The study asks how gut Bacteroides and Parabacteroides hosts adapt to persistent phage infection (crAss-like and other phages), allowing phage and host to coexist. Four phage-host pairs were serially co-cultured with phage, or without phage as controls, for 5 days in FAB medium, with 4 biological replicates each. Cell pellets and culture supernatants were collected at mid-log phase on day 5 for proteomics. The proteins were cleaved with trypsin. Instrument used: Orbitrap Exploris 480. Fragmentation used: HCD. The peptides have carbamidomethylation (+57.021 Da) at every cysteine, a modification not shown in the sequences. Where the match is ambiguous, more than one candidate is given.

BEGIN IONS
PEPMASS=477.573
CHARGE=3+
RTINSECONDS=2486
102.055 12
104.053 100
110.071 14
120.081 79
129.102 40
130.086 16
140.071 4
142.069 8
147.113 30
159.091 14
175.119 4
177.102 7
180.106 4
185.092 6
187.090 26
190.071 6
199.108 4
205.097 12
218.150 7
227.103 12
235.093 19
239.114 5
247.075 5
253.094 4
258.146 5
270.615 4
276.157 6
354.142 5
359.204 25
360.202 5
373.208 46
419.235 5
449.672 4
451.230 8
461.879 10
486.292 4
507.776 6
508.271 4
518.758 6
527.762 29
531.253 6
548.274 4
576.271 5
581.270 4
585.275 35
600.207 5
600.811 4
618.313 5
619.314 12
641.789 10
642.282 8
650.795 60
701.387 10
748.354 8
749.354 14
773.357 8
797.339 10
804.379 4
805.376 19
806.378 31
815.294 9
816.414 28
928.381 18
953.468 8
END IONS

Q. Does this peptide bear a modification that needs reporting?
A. Modifications to report: none.

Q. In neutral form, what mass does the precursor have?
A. It comes to 1429.697 Da, via (m/z − 1.00728) × 3.

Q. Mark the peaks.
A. 175.119 -> y1+, 359.204 -> y3+, 180.106 -> y3++, 531.253 -> y5+, 773.357 -> y7+, 451.230 -> y8++, 507.776 -> y9++, 600.811 -> y10++, 642.282 -> y6-NH3+, 576.271 -> b10-H2O++, 102.055 -> a1+, 159.091 -> immonium W

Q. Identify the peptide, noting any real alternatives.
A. ETWLKNQGDPSR, probability 99%
Probable second peptide in the scan: MMDTHDTNLPEK (3+, m/z 477.88): 147.113 -> y1+, 276.157 -> y2+, 373.208 -> y3+, 486.292 -> y4+, 701.387 -> y6+, 816.414 -> y7+, 953.468 -> y8+